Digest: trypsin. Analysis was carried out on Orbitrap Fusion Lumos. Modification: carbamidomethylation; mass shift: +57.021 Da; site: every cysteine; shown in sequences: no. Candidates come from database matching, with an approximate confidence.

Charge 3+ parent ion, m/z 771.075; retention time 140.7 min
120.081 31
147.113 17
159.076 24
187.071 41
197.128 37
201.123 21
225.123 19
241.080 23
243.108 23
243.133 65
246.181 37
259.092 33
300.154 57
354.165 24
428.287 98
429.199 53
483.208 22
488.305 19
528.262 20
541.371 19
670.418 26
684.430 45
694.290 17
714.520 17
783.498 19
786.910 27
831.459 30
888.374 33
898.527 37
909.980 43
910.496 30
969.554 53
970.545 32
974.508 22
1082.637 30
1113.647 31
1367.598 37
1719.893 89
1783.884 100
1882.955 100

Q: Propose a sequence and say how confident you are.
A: {"(-17.03)-QLEEYNQVELLADLELPLAK": "99%"}

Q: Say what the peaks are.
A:
ion	m/z
y4	428.287
LAD internal	300.154
ADLE internal	429.199
y9	969.554
y8	898.527
a2	197.128
b7	888.374
y10	1082.637
y6	670.418
b3	354.165
b4	483.208
y2-NH3	201.123
b2	225.123
y5	541.371
y7	783.498
y1	147.113

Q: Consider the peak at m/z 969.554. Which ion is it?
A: For m/z 969.554, the assignment is y9: the last 9 residues (ADLELPLAK), charge 1+.

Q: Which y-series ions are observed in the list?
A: y1, y4, y5, y6, y7, y8, y9 and y10.